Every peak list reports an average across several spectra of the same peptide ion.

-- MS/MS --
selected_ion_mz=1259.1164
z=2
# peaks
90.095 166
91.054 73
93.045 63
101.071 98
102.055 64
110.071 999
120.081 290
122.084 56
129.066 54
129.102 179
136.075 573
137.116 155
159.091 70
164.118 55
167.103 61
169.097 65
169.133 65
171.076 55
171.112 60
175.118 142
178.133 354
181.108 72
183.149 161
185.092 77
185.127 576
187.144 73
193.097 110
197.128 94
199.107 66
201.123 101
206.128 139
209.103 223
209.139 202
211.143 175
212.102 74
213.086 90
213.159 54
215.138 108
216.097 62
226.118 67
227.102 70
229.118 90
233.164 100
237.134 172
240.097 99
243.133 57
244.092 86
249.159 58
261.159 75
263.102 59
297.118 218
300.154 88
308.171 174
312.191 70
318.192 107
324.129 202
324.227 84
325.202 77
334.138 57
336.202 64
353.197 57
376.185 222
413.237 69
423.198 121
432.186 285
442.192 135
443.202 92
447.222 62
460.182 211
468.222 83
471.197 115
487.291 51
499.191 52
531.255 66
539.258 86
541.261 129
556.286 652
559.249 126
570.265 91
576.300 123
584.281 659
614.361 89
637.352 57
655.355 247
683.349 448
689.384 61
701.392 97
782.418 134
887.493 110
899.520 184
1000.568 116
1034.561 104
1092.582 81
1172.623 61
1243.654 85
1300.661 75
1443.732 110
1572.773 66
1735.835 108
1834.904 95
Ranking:
1. Q[Gln->pyro-Glu]QGYVSTEELVEHFSVSPQTIR	good, 90%
Modifications: cyclisation to pyroglutamate on Q1
Theoretical neutral mass: 2516.2183 Da
Organism: Escherichia coli
Peak identities: 101.07 [imm Q]; 102.06 [imm E]; 110.07 [imm H]; 120.08 [imm F]; 136.08 [imm Y]; 175.12 [y1]; 212.10 [a2]; 240.10 [b2]; 297.12 [b3]; 432.19 [a4]; 460.18 [b4]; 531.26 [a5]; 559.25 [b5]; 614.36 [y5]; 701.39 [y6]; 887.49 [y8]; 1034.56 [y9]; 1300.66 [y11]

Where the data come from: The sample comes from Escherichia coli. The data were collected using HCD fragmentation.